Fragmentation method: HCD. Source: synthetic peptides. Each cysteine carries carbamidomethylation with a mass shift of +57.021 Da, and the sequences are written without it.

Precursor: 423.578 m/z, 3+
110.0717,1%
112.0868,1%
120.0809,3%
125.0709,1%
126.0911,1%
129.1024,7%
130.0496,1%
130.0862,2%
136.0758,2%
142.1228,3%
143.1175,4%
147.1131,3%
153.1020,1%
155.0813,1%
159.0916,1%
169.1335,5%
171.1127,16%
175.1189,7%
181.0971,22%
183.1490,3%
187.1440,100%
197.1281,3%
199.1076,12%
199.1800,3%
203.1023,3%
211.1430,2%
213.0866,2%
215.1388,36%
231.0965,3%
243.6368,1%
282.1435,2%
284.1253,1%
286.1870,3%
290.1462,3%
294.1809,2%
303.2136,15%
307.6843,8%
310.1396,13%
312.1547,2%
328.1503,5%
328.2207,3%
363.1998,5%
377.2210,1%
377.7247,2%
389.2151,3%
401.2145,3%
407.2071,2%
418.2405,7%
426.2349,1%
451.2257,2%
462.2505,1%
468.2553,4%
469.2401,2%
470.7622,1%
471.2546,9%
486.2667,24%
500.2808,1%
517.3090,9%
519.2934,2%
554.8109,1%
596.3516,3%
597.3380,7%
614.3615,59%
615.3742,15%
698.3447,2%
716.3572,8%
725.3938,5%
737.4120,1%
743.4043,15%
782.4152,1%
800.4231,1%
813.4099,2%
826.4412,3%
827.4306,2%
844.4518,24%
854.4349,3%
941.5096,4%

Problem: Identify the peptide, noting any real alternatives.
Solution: TLIPTEPVDRK (prob. 99%)

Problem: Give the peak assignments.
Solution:
  112.09 immonium R-NH3
  129.10 y1-H2O
  130.09 y1-NH3
  147.11 y1
  171.11 PT-CO internal
  181.10 PT-H2O internal
  183.15 IP-CO internal
  187.14 a2
  197.13 b2-H2O
  199.11 PT internal
  203.10 TE-CO internal
  211.14 IP internal
  213.09 TE-H2O internal
  215.14 b2
  231.10 TE internal
  286.19 y2-NH3
  303.21 y2
  307.68 y5++
  310.14 PTE-H2O internal
  312.15 PVD internal
  328.15 PTE internal
  328.22 b3
  363.20 y6-H2O++
  401.21 y3-NH3
  418.24 y3
  462.25 y8-H2O++
  468.26 PVDR internal
  471.25 y8++
  500.28 y4-NH3
  517.31 y4
  596.35 y5-H2O
  597.34 y5-NH3
  614.36 y5
  725.39 y6-H2O
  743.40 y6
  826.44 y7-H2O
  827.43 y7-NH3
  844.45 y7
  941.51 y8

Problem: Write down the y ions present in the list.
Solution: y1, y2, y3, y4, y5, y6, y7 and y8.